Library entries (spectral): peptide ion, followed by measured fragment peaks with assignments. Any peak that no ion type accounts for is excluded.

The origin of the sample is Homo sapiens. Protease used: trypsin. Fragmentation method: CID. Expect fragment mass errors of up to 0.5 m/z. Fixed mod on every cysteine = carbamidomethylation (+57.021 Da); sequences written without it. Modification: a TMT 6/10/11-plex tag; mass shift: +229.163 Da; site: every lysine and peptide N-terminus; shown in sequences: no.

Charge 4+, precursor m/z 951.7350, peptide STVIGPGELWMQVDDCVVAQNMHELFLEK
376.2;23.5% y1
485.8;18.3% b8^2
505.4;55.9% y2
517.3;20.5% b3
618.4;45.7% y3
619.4;14.0% y3+i
630.4;68.1% b4
631.4;17.0% b4+i
687.3;22.1% b5
695.3;14.9% y9^2
759.7;27.4% y17^3 or y10^2
765.5;48.4% y4
795.2;67.9% y11^2
802.4;13.9% y18^3
970.5;37.3% b8
971.4;23.7% b8+i
1031.3;11.8% y15^2
1083.6;50.5% b9
1089.2;100.0% y16^2
1108.7;24.1% b18^2
1144.0;21.8% b19^2
ID confidence: 0.99

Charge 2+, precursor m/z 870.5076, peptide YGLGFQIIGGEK
376.3;53.5% y1
393.2;29.8% b1
450.2;36.6% b2
562.3;39.4% y3
563.3;41.9% b3
564.3;10.7% b3+i
619.3;100.0% y4
732.4;73.0% y5
733.3;25.3% y5+i
739.4;16.7% a5
767.4;38.9% b5
845.5;50.1% y6
846.6;17.4% y6+i
861.5;48.1% prec-H2O^2
895.4;72.0% b6
896.3;16.7% b6+i
973.5;27.1% y7
1120.6;17.1% y8
1121.7;73.1% b8
1177.6;59.0% y9
1290.8;12.1% y10
1347.8;58.6% y11
1348.8;21.3% y11+i
1364.8;29.0% b11
1365.8;22.0% b11+i
ID confidence: 0.99

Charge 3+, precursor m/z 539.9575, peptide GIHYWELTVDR
175.1;7.1% y1
269.2;23.6% b3^2
350.7;52.7% b4^2
372.3;13.2% a2
389.2;9.9% y3
400.3;31.3% b2
444.0;43.0% b5^2
473.3;12.8% y4-NH3
474.3;5.5% y4-NH3+i
499.5;13.7% b6-H2O^2
508.4;100.0% b6^2
534.0;25.6% prec-H2O^3
565.0;32.7% b7^2
603.4;46.6% y5
604.4;11.2% y5+i
606.5;21.4% b8-H2O^2
615.5;8.4% b8^2
700.4;26.6% b4
701.4;5.9% b4+i
722.6;22.5% b10^2
732.4;78.4% y6
733.5;14.6% y6+i
918.5;31.5% y7
919.5;10.5% y7+i
1081.5;6.0% y8
ID confidence: 0.99